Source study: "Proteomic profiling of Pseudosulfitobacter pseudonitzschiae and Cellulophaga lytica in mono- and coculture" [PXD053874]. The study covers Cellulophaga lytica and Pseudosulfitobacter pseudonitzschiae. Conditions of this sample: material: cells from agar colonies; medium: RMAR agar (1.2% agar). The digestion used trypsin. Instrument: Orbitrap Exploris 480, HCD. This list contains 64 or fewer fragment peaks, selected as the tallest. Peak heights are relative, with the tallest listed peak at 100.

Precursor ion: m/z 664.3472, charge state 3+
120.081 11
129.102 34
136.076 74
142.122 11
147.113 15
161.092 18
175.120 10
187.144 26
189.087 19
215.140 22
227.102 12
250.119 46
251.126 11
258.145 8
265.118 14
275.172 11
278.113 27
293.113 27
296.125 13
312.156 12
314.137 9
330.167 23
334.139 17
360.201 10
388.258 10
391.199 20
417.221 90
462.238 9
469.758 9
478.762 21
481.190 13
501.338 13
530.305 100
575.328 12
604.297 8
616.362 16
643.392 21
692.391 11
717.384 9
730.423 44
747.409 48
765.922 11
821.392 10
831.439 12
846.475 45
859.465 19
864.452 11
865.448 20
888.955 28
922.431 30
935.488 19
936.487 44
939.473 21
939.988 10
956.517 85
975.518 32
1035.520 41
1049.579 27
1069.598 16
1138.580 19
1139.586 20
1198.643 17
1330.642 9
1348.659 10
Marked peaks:
- 175.120: y1 +R
- 360.201: y3 +GQ
- 417.221: y4 +G
- 530.305: y5 +I
- 643.392: y6 +I
- 730.423: y7 +S
- 859.465: y8 +E
- 956.517: y9 +P
- 478.762: y9 2+
- 1069.598: y10 +L
- 1198.643: y11 +E
- 692.391: y13 2+ +GK
- 765.922: y14 2+ +F
- 831.439: y15 2+ +M
- 888.955: y16 2+ +D
- 939.473: y17 2+ +T
- 215.140: b2 +LT
- 330.167: b3 +D
- 922.431: b8
- 1035.520: b9 +L
- 1348.659: b12 +PES
- 469.758: y9-H2O 2+
- 312.156: b3-H2O
- 1330.642: b12-H2O
- 187.144: a2
- 227.102: int. PE
- 258.145: int. KE
- 296.125: int. PES-H2O
- 314.137: int. PES
- 462.238: int. FGKE
- 120.081: imm. F
Leading candidate: LTDMFGKELPESIIGGQR
Chance of being right: 0.99
Lower-ranked matches: none
Elemental formula: C87H143N23O28S | Theoretical neutral mass: 1990.0194 Da | Matched intensity: 51% | Order not fixed by the main ion series: G6-K7, G16-Q17